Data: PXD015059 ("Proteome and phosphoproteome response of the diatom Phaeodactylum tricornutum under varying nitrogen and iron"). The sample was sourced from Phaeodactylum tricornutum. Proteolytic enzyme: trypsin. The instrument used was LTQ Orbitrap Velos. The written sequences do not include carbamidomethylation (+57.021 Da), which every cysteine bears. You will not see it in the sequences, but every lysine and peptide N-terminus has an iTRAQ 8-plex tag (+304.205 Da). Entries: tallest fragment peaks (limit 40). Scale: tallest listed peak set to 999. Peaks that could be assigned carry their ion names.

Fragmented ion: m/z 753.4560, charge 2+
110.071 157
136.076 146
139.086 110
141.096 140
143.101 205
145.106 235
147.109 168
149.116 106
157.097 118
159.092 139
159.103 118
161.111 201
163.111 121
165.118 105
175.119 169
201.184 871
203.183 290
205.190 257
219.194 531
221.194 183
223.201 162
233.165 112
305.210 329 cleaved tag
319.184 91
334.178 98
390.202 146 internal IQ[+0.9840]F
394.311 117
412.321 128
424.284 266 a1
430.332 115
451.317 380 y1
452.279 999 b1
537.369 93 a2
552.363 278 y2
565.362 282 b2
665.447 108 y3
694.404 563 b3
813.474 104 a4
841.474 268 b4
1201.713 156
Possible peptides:
  FIQ[+0.9840]FLTK (99%)
Modified residues: deamidation on Q3 | Chemical formula: C59[13C]14H116N14[15N]2O17 | Monoisotopic mass: 1504.9115 Da | Precursor error: -9.3 ppm | Source protein: Protein transport protein SEC23 (PTTT1_LOCUS1676, A0A8J9RXX2) | Protein positions: 153-159 | Precursor neutral mass: 1504.897 Da | Order taken from the database: none